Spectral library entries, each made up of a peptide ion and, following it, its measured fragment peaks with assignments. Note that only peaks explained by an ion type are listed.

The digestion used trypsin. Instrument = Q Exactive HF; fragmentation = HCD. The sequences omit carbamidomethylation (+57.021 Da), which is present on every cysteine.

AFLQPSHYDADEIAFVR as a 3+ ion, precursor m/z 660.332
<pre>
• 101.072 | 14% = imm(Q)
• 102.056 | 11% = imm(E)
• 110.072 | 44% = imm(H)
• 120.081 | 100% = imm(F)
• 136.076 | 46% = imm(Y)
• 175.119 | 41% = y1
• 191.118 | 66% = a2
• 219.113 | 45% = b2
• 225.099 | 9% = int. SH
• 242.150 | 16% = int. LQ
• 332.197 | 8% = b3
• 492.293 | 11% = y4
• 605.378 | 9% = y5
• 668.320 | 11% = y11²⁺
• 734.420 | 15% = y6
• 760.363 | 13% = y13²⁺
• 815.884 | 10% = y14-NH3²⁺
• 849.447 | 9% = y7
• 920.484 | 10% = y8
• 1035.511 | 11% = y9
• 1198.576 | 11% = y10
</pre>
ID confidence: 99%

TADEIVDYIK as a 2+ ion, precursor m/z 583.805
<pre>
• 102.055 | 5% = imm(E)
• 129.103 | 14% = y1-H2O
• 130.087 | 9% = y1-NH3
• 136.076 | 19% = imm(Y)
• 145.097 | 100% = a2
• 147.113 | 17% = y1
• 159.077 | 4% = int. AD-CO
• 173.092 | 44% = b2
• 187.072 | 6% = int. AD
• 217.082 | 6% = int. DE-CO
• 245.077 | 20% = int. DE
• 260.197 | 9% = y2
• 288.119 | 16% = b3
• 316.114 | 4% = int. ADE
• 328.187 | 7% = int. IVD
• 358.161 | 13% = int. DEI
• 378.166 | 8% = int. VDY
• 417.162 | 7% = b4
• 423.260 | 13% = y3
• 457.229 | 6% = int. DEIV
• 491.250 | 4% = int. IVDY
• 538.287 | 13% = y4
• 637.356 | 20% = y5
• 750.439 | 13% = y6
• 879.482 | 7% = y7
• 994.509 | 24% = y8
</pre>
ID confidence: 99%

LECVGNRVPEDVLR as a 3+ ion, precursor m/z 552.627
<pre>
• 102.055 | 16% = imm(E)
• 133.043 | 22% = imm(C(cam))
• 175.119 | 53% = y1
• 185.165 | 11% = int. VL-CO
• 197.129 | 8% = int. VP
• 213.160 | 7% = int. VL
• 215.139 | 64% = a2
• 217.082 | 15% = int. ED-CO
• 243.134 | 29% = b2
• 245.077 | 35% = int. ED
• 387.272 | 28% = y3
• 403.165 | 10% = b3
• 502.299 | 9% = y4
• 577.818 | 50% = y10²⁺
• 627.352 | 37% = y11²⁺
• 707.367 | 100% = y12²⁺
• 728.394 | 29% = y6
• 762.884 | 10% = y13-H2O²⁺
• 771.888 | 39% = y13²⁺
</pre>
ID confidence: 99%